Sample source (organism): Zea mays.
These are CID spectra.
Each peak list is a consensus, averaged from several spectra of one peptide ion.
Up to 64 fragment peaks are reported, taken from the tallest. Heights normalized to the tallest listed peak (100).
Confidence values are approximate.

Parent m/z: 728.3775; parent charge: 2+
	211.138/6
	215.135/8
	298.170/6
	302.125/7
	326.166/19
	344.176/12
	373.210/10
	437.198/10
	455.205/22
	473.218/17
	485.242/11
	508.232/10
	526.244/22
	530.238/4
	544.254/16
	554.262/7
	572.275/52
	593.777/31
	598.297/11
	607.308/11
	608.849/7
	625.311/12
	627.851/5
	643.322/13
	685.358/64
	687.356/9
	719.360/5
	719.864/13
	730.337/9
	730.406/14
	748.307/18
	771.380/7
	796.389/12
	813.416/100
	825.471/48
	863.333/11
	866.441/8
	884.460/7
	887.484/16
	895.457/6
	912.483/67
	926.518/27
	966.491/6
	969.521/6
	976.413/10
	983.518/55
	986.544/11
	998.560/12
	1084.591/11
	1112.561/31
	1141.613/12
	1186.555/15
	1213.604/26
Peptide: ELTEAVQLSYFR [99%]
Chemical formula: C66H102N16O21; Calculated monoisotopic mass: 1454.7405 Da; Matched intensity: 65%; Cleavages seen: 8 of 11; Order not shown by the fragments: E1-L2, Y10-R12
Ion assignments:
a2+: 215.135
TEA internal: 302.125
b3-H2O+: 326.166
b3+: 344.176
b4-H2O+: 455.205
b4+: 473.218
y3+: 485.242
b5-H2O+: 526.244
b5+: 544.254
y4-H2O+: 554.262
y4+: 572.275
y10-H2O++: 598.297
y10++: 607.308
b6-H2O+: 625.311
b6+: 643.322
y5+: 685.358
prec-H2O++: 719.360
b7+: 771.380
y6-NH3+: 796.389
y6+: 813.416
b8+: 884.460
y7-NH3+: 895.457
y7+: 912.483
y8-NH3+: 966.491
y8+: 983.518
y9+: 1112.561
y10+: 1213.604